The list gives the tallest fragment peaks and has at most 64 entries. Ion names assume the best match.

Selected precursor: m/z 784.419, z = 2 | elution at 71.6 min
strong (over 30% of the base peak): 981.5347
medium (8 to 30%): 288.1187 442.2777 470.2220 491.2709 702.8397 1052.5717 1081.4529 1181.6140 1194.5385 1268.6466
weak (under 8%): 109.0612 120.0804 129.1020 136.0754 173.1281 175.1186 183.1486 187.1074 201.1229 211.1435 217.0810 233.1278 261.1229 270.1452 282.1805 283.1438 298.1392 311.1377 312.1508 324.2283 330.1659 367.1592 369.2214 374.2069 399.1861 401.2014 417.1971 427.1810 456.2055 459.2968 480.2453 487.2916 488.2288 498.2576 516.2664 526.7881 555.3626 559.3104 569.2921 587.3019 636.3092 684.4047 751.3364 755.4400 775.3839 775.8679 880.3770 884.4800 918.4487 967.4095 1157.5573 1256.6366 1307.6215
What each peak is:
* 175.1186 = y1
* 442.2777 = y4
* 555.3626 = y5
* 684.4047 = y6
* 755.4400 = y7
* 884.4800 = y8
* 981.5347 = y9
* 491.2709 = y9++
* 1052.5717 = y10
* 526.7881 = y10++
* 1181.6140 = y11
* 1268.6466 = y12
* 187.1074 = b2
* 516.2664 = b5
* 587.3019 = b6
* 369.2214 = y7-H2O++
* 282.1805 = b3-H2O
* 498.2576 = b5-H2O
* 569.2921 = b6-H2O
* 559.3104 = a6
* 173.1281 = int SL-CO
* 183.1486 = int IP-CO
* 201.1229 = int SL
* 211.1435 = int IP
* 217.0810 = int SE
* 288.1187 = int SEA
* 298.1392 = int EAP
* 330.1659 = int LSE
* 401.2014 = int LSEA
* 417.1971 = int SLSE
* 427.1810 = int EAPE
Best match: VSLSEAPEAEIPVAR (prob. 99%)
Order taken from the database: V1-S2, P12-A14
Further peaks fit a co-eluting peptide: YPLLNSEDGGEAFR (2+), giving b2 261.1229, b3 374.2069, b4 487.2916, y6 636.3092, y7 751.3364, y8 880.3770, y9 967.4095, y10 1081.4529, y11 1194.5385, y12 1307.6215

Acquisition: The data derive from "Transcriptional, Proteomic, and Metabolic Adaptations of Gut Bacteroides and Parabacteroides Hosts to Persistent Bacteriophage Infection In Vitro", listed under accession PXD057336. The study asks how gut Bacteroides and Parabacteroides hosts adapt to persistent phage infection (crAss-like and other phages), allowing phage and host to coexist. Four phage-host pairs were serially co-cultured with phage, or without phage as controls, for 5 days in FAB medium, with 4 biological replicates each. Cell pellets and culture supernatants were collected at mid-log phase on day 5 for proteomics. enzyme=trypsin. The spectra come from Orbitrap Exploris 480, and fragmentation was by HCD.